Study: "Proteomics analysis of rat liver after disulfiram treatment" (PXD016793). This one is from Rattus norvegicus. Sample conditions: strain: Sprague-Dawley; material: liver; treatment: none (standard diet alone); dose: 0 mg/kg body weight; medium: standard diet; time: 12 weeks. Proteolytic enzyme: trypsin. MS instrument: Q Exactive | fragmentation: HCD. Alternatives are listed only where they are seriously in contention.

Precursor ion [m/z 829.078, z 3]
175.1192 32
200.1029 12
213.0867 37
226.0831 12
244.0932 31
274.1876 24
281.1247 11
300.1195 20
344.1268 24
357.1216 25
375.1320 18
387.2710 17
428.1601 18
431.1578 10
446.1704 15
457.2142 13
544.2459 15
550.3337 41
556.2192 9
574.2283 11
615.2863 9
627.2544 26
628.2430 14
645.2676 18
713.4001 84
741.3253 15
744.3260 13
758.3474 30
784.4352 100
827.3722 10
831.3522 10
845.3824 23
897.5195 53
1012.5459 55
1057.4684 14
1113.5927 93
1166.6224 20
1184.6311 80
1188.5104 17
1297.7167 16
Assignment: ENMAQALSPDMLATDLAYYLVR
Certainty: 0.99
Formula: C109H173N27O35S2
Theoretical neutral mass: 2484.2029 Da
Explained intensity: 95%
Backbone bonds with an ion: 19 of 21
Source protein: Argininosuccinate lyase (Asl, P20673)
Residues: 358-379
Neutral mass: 2484.212 Da
Peak identities: y(1)+ 175.1192, internal AQ 200.1029, internal PD 213.0867, b(2)-H2O+ 226.0831, b(2)+ 244.0932, y(2)+ 274.1876, internal SPD 300.1195, internal PDM 344.1268, b(3)-H2O+ 357.1216, b(3)+ 375.1320, y(3)+ 387.2710, b(4)-H2O+ 428.1601, internal SPDM 431.1578, b(4)+ 446.1704, internal PDML 457.2142, y(4)+ 550.3337, b(5)-H2O+ 556.2192, b(5)+ 574.2283, b(6)-H2O+ 627.2544, b(6)-NH3+ 628.2430, b(6)+ 645.2676, y(5)+ 713.4001, b(7)-NH3+ 741.3253, b(7)+ 758.3474, y(6)+ 784.4352, b(8)-H2O+ 827.3722, b(8)+ 845.3824, y(7)+ 897.5195, y(8)+ 1012.5459, b(10)+ 1057.4684, y(9)+ 1113.5927, y(10)-H2O+ 1166.6224, y(10)+ 1184.6311, b(11)+ 1188.5104, y(11)+ 1297.7167